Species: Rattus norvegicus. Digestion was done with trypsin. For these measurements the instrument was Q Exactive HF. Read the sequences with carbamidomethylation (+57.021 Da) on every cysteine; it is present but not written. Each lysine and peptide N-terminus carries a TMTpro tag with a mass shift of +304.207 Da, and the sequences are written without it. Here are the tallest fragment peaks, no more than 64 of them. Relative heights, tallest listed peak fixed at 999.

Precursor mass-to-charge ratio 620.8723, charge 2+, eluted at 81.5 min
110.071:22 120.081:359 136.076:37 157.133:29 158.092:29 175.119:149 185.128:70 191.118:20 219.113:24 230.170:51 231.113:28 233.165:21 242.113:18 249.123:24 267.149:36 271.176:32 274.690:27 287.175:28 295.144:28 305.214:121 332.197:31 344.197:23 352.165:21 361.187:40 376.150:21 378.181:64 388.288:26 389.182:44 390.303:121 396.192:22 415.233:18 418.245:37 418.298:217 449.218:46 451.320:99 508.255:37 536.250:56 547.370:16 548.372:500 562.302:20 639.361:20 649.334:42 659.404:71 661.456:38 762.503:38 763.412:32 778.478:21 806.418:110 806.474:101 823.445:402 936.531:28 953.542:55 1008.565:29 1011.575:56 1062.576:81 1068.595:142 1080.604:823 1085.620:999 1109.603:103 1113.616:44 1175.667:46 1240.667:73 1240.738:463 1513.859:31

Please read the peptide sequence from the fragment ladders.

At charge 2+, a precursor m/z of 620.8723 gives a neutral mass of 1239.730 Da.

Stepping through the y ions from the C-terminus, beginning from water plus a proton (19.018):
y1 175.119: +156.101 = R
y ion 639.361: +464.242 = a gap of unknown composition
y ion 823.445: +184.084 = perhaps P + S (order unknown)
Delta mass, final y ion to intact peptide (MH+): 417.29 = L/I with the terminal +304.21

In the b series, reading runs from the N-terminus and begins at a proton (1.007):
b1 418.298: +417.291 = L/I with the terminal +304.21
b ion 659.404: +241.106 = a gap of unknown composition
b ion 806.474: +147.070 = F
b ion 953.542: +147.068 = F
Interval from the last b ion to the full peptide (MH+ less H2O): 269.18 = perhaps L/I + R (order unknown)

The complement of y 639.361 lies 57.02 from b 659.404: G
The complement of y 175.119 lies 113.08 from b 953.542: L/I

What the steps support is L[184.084 Da]GFFLR; they leave the rest open. Leu and Ile weigh the same, so both are written L.

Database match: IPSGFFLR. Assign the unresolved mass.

Gap 184.084 -> PS (184.085)
Whole peptide: calculated 1239.730 Da, measured 1239.730.

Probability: 0.99
Peak labels: y1 = 175.12, y5 = 639.36, y7 = 823.45, b1 = 418.30, b4 = 659.40, b5 = 806.47, b6 = 953.54, y1-NH3 = 158.09, y2-NH3 = 271.18, y3-NH3 = 418.25, y7-NH3 = 806.42, a1 = 390.30, a5 = 778.48, precursor = 1240.74, internal PSG = 242.11, internal GFF = 352.17, internal PSGF = 389.18, internal PSGFF = 536.25, internal PSGFFL = 649.33, immonium F = 120.08, intact tag = 305.21